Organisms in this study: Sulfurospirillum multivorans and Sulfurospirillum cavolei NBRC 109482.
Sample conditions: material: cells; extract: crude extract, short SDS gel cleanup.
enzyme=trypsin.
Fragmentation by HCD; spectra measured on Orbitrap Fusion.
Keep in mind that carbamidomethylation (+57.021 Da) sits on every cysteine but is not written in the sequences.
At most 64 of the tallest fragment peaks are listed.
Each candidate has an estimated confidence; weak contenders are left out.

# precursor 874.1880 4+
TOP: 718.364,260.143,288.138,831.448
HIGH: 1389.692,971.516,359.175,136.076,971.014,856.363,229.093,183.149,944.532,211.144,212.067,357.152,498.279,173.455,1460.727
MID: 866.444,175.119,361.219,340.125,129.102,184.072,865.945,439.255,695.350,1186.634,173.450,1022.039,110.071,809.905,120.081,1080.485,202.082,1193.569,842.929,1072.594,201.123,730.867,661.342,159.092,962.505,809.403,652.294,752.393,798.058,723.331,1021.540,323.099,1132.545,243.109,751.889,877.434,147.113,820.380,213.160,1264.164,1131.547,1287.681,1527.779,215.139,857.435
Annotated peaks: 718.36 is y6, 831.45 is y7, 971.52 is y17++ isotope, 136.08 is Imm-Y, 971.01 is y17++, 229.09 is b2, 183.15 is internal-PI-CO, 944.53 is y8, 211.14 is internal-PI, 212.07 is b2-NH3, 357.15 is b3, 498.28 is y4, 866.44 is y15++ isotope, 175.12 is y1, 361.22 is y3, 340.13 is b3-NH3, 865.95 is y15++, 439.26 is internal-PIID, 1186.63 is y10, 1022.04 is y18++ isotope, 110.07 is Imm-H, 809.91 is y14++ isotope, 1072.59 is y9, 661.34 is y5, 159.09 is Imm-W, 962.51 is y17-NH3++, 809.40 is y14++, 752.39 is y13++ isotope, 1021.54 is y18++, 243.11 is internal-NQ, 751.89 is y13++, 1287.68 is y11, 215.14 is internal-IT, 857.44 is y15-NH3++
Candidates: {"NNQYYWVHAYITPIIDTNTNQLIGYHSVR": "confident"}
PTMs: none | Theoretical neutral mass: 3492.7215 Da | Explained intensity: 57% | Backbone bonds with an ion: 17 of 28 | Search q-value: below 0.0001 | Protein: Signal-transduction sensor protein (SMUL_0506, A0AA86AJE3) | Residues: 87-115